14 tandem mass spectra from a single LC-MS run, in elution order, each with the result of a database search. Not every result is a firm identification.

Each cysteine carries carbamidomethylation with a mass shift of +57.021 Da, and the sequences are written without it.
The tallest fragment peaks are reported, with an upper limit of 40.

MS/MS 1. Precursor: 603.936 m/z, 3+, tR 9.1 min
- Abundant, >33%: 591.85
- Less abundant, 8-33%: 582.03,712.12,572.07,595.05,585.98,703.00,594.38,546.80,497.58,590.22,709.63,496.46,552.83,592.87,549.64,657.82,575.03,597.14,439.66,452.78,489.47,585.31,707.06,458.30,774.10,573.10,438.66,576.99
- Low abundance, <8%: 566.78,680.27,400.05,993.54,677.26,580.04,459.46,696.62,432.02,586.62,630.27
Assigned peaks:
458.30 y4
630.27 y6
712.12 b13^2
582.03 b10-H2O^2
Proposed peptide: NYNDNYGHDSGDAVLR
Match probability: 80%
Alternative assignments: none

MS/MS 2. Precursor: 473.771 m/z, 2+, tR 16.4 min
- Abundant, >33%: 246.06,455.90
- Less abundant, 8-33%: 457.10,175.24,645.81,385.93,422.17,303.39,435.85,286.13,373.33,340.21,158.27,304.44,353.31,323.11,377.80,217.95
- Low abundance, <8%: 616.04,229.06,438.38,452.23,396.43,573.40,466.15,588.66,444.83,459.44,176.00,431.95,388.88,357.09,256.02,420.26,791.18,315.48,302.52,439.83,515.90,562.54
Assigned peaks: -
Proposed peptide: no confident match

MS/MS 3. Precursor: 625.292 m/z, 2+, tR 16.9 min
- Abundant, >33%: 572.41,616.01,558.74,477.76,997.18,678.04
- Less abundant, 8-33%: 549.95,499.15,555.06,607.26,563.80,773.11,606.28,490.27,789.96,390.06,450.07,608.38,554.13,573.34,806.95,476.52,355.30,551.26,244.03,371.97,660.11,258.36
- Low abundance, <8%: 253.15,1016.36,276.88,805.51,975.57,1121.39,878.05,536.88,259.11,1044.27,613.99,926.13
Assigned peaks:
678.04 y6
806.95 y7
878.05 y8
1121.39 y10
371.97 b4
926.13 b9
997.18 b10
499.15 b10^2
660.11 y6-H2O
554.13 b6-H2O
555.06 b6-NH3
616.01 parent-H2O^2
Proposed peptide: AGNEAEPEKAFS
Match probability: 99%
Alternative assignments: none
Chemical formula: C53H80N14O21; Explained intensity: 32%; Species: Trichococcus patagoniensis

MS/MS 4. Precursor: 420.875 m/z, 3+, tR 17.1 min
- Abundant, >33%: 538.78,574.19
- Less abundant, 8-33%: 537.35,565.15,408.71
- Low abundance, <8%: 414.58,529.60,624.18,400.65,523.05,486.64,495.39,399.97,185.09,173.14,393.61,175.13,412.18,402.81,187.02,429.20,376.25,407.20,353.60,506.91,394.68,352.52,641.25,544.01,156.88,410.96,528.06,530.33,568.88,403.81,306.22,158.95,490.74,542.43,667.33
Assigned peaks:
175.13 y1
495.39 y7^2
538.78 y8^2
574.19 y9^2
185.09 b2
429.20 b7^2
565.15 y9-H2O^2
Proposed peptide: LASFYM[Oxidation]KNDR
Match probability: 75%
Alternative assignments: none

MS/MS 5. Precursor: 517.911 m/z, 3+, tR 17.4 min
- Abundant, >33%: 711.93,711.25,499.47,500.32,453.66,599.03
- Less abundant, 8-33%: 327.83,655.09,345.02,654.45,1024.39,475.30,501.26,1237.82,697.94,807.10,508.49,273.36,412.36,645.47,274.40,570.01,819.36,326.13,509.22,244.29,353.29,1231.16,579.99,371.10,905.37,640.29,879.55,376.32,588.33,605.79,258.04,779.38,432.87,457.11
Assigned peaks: -
Proposed peptide: unknown

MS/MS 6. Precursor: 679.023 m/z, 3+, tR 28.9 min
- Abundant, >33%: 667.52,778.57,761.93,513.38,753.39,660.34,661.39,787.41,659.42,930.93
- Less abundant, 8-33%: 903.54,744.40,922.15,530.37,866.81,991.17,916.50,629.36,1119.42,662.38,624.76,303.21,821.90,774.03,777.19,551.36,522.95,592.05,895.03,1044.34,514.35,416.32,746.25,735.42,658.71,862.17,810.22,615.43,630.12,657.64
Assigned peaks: -
Proposed peptide: unassigned

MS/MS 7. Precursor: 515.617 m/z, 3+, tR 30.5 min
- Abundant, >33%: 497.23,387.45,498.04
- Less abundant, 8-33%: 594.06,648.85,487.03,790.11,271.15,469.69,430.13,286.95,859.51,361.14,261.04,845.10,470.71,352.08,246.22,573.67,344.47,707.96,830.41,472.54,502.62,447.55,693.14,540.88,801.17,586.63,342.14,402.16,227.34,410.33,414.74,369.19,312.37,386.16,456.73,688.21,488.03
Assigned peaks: -
Proposed peptide: not identified

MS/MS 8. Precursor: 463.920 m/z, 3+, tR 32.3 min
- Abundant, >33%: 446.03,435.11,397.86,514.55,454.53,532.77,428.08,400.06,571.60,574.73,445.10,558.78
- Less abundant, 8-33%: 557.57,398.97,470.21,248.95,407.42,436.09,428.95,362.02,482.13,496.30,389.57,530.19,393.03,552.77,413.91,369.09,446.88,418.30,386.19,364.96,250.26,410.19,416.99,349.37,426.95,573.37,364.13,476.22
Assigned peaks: -
Proposed peptide: unknown

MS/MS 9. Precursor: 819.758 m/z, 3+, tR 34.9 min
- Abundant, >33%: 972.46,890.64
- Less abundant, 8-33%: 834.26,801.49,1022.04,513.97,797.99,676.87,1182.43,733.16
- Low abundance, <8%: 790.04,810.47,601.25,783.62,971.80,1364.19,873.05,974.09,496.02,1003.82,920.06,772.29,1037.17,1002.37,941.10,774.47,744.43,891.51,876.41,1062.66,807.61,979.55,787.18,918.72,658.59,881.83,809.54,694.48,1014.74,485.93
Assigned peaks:
733.16 y14^2
783.62 y15^2
834.26 y16^2
890.64 y17^2
972.46 y18^2
1022.04 y19^2
513.97 b5
676.87 b6
790.04 b7
496.02 b5-H2O
Proposed peptide: EGDLVYITTTPSTAMETTVAKTK
Match probability: 90%
Alternative assignments: none
Chemical formula: C106H177N25O39S; Explained intensity: 57%; Species: Trichococcus patagoniensis

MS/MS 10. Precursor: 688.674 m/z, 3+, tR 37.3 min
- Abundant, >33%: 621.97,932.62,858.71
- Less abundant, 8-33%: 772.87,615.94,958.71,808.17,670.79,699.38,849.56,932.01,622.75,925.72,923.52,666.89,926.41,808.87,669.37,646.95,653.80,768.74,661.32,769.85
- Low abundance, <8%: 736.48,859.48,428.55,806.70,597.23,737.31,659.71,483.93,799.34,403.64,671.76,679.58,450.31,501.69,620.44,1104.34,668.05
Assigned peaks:
403.64 y7^2
620.44 y12^2
670.79 y13^2
699.38 y14^2
772.87 y15^2
808.87 y16^2
858.71 y17^2
932.62 y18^2
621.97 y18^3
799.34 y16-H2O^2
923.52 y18-H2O^2
Proposed peptide: SLFTAM[Oxidation]GTGFGGDFDVAKAR
Match probability: 90%
Alternative assignments: none
Chemical formula: C91H138N24O29S; Explained intensity: 55%; Species: Trichococcus patagoniensis

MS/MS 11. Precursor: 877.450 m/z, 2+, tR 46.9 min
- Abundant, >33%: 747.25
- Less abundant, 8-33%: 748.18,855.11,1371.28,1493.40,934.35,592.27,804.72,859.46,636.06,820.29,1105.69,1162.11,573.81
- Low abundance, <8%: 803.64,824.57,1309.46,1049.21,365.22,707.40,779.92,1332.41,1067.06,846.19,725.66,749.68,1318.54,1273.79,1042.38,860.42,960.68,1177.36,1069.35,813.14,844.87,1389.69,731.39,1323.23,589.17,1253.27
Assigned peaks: -
Proposed peptide: not identified

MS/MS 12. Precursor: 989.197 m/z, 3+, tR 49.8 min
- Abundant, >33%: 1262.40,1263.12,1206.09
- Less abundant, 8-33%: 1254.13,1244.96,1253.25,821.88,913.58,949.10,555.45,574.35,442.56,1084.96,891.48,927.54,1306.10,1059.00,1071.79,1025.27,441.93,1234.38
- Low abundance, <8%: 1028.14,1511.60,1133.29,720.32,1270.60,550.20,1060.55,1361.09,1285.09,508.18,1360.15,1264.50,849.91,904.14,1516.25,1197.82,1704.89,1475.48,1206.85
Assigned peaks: -
Proposed peptide: no peptide assigned

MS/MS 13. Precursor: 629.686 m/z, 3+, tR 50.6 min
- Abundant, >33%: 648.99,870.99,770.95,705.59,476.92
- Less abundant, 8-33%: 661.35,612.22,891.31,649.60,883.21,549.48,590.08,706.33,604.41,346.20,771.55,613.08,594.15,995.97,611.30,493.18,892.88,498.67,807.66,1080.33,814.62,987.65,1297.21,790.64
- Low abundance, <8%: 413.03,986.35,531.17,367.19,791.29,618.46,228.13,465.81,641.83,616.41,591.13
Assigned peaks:
346.20 y3
476.92 y4
590.08 y5
661.35 y6
891.31 y8
883.21 b8
498.67 b9^2
549.48 b10^2
648.99 b12^2
705.59 b13^2
770.95 b14^2
870.99 b16^2
986.35 y9-H2O
591.13 y5 13C
Proposed peptide: IQGITEQILTEALMQAK
Match probability: 90%
Alternative assignments: none
Chemical formula: C82H143N21O27S; Explained intensity: 63%; Species: Trichococcus patagoniensis

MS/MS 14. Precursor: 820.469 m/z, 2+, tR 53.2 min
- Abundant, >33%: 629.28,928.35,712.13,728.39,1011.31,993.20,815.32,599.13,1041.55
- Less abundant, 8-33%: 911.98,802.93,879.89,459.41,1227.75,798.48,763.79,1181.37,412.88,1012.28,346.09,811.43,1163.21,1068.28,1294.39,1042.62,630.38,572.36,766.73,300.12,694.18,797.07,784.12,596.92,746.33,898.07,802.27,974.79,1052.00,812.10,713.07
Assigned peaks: -
Proposed peptide: unassigned

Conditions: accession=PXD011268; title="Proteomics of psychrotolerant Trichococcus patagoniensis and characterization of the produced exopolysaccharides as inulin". The specimen is from Trichococcus patagoniensis. The protease used was trypsin. Spectra were recorded on LTQ Orbitrap using CID fragmentation. Expect fragment mass errors of up to 0.5 m/z.